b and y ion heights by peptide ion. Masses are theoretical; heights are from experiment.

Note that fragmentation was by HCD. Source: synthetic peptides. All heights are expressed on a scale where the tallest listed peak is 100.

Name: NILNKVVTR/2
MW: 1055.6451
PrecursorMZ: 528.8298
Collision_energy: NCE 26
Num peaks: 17
175.119 8 y1
228.134 61 b2
276.167 7 y2
341.218 19 b3
358.724 6 y6 2+
375.235 16 y3
415.266 71 y7 2+
455.261 6 b4
471.808 21 y8 2+
474.303 30 y4
583.356 3 b5
602.398 23 y5
682.425 6 b6
716.441 66 y6
781.493 3 b7
829.525 100 y7
882.541 2 b8

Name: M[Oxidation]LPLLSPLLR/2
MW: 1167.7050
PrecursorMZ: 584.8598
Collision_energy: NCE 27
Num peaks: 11
261.127 24 b2
358.180 2 b3
454.800 61 y8 2+
471.264 3 b4
498.340 7 y4
511.342 1 y9 2+
584.348 4 b5
585.372 17 y5
698.456 16 y6
811.540 5 y7
908.593 100 y8

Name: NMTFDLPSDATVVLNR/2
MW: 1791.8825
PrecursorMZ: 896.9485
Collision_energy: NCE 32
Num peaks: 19
175.119 3 y1
246.091 24 b2
289.162 3 y2
347.138 9 b3
402.246 5 y3
501.314 7 y4
536.293 3 y10 2+
600.383 3 y5
609.234 5 b5
701.430 3 y6
722.318 3 b6
772.468 13 y7
887.495 3 y8
974.527 5 y9
1071.579 100 y10
1184.663 14 y11
1299.690 13 y12
1446.759 8 y13
1547.806 4 y14

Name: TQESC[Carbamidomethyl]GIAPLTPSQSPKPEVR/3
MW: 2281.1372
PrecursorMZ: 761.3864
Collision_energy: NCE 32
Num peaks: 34
175.119 15 y1
202.119 5 y3 2+
230.114 65 b2
274.187 11 y2
359.156 26 b3
363.219 1 y6 2+
406.735 2 y7 2+
446.188 6 b4
500.283 26 y4
514.280 5 y9 2+
562.807 68 y10 2+
606.219 2 b5
613.330 45 y11 2+
628.378 2 y5
663.240 2 b6
669.872 7 y12 2+
718.399 100 y13 2+
725.430 23 y6
753.917 65 y14 2+
776.324 4 b7
810.459 5 y15 2+
812.462 18 y7
838.970 11 y16 2+
847.361 4 b8
918.985 7 y17 2+
940.521 6 y8
962.501 10 y18 2+
1027.023 7 y19 2+
1027.553 15 y9
1124.606 95 y10
1225.654 15 y11
1338.738 6 y12
1435.790 32 y13
1506.828 9 y14